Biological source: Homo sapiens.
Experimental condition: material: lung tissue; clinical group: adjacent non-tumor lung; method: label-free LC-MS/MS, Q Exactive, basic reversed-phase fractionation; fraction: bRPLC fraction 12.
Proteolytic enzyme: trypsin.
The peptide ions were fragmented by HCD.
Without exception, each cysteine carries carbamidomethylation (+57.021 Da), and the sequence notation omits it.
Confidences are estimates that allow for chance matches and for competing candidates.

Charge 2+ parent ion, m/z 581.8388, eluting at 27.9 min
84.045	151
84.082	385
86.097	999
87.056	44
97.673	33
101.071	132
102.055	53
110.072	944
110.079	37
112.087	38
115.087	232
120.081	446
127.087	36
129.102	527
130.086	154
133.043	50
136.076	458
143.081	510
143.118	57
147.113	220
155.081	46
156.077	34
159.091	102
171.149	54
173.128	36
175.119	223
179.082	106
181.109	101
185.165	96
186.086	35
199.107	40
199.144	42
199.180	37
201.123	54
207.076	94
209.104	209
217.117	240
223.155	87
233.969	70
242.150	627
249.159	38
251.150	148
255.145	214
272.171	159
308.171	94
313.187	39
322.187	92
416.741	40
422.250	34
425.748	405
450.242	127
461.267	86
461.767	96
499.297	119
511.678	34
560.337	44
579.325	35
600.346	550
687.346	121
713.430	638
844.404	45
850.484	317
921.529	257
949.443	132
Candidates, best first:
#1 (+43.01)-VVAHLTVQPR	99%
Mods: carbamylation on the N-terminus; Share of listed intensity explained: 66%; Bonds covered: 8 of 9; Taxon: Homo sapiens
Labelled peaks: y1 = 175.119 | y2 = 272.171 | y4 = 499.297 | y5 = 600.346 | y6 = 713.430 | y7 = 850.484 | y7²⁺ = 425.748 | y8 = 921.529 | y8²⁺ = 461.267 | b1 = 143.081 | b2 = 242.150 | b3 = 313.187 | b4 = 450.242 | y2-NH3 = 255.145 | y7-H2O²⁺ = 416.741 | a1 = 115.087 | a4 = 422.250 | int TV-CO = 173.128 | int AH-CO = 181.109 | int TV = 201.123 | int AH = 209.104 | int HL-CO = 223.155 | int HL = 251.150 | int VAH = 308.171 | int AHL = 322.187 | immonium Q-NH3 = 84.045 | immonium L/I = 86.097 | immonium Q = 101.071 | immonium H = 110.072 | immonium R-NH3 = 112.087 | y8²⁺ 13C = 461.767